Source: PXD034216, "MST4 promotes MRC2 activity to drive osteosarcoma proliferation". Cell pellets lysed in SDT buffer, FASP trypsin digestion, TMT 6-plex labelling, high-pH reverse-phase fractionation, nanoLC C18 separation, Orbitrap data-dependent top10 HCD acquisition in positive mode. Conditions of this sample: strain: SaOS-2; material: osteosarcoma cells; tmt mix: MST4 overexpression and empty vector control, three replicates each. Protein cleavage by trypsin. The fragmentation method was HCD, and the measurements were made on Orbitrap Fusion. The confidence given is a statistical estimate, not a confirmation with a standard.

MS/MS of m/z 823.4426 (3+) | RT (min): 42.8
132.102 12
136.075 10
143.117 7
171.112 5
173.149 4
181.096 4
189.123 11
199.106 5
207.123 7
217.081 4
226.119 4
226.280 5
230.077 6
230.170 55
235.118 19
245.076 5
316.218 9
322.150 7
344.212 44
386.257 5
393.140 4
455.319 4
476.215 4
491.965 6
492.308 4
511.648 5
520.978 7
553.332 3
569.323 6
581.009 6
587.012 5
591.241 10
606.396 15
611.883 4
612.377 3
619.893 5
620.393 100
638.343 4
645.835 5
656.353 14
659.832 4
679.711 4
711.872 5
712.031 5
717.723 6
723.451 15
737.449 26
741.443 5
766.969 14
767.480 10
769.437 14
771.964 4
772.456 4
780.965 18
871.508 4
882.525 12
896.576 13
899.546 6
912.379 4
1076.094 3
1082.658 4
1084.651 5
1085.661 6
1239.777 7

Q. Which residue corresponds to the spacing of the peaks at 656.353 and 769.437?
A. It works out to 113.084, which fits leucine or isoleucine (L/I) (residue mass 113.084).

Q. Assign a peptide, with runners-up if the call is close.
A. [+229.1629]-NPQSILK[+229.1629]PHSPTYNDEGL
Match confidence: near certain

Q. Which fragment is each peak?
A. 132.102 (y1) | 189.123 (y2) | 344.212 (b1) | 569.323 (b3) | 656.353 (b4) | 769.437 (b5) | 882.525 (b6) | 1239.777 (b7) | 620.393 (b7^2) | 737.449 (b9^2) | 780.965 (b10^2) | 171.112 (y2-18) | 638.343 (b4-18) | 611.883 (b7-17^2) | 771.964 (b10-18^2) | 772.456 (b10-17^2) | 871.508 (b12-17^2) | 316.218 (a1) | 741.443 (a5) | 181.096 (internal-PT-18) | 199.106 (internal-PT) | 207.123 (internal-PH-28) | 217.081 (internal-DE-28) | 226.119 (internal-PQ) | 230.077 (internal-ND) | 235.118 (internal-PH) | 245.076 (internal-DE) | 322.150 (internal-PHS) | 393.140 (internal-YND) | 455.319 (internal-K[+229.1629]P) | 476.215 (internal-PTYN) | 591.241 (internal-PTYND) | 896.576 (internal-PQSILK[+229.1629]) | 136.075 (Y immonium) | 230.170 (whole tag)

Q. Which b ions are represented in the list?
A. b1, b3, b4, b5, b6, b7, b9 and b10.

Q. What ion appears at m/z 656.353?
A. m/z 656.353 corresponds to b4, i.e. the first 4 residues (NPQS), charge 1+.

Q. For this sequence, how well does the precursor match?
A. By calculation the m/z is 823.4444, which means an error of -2.2 ppm.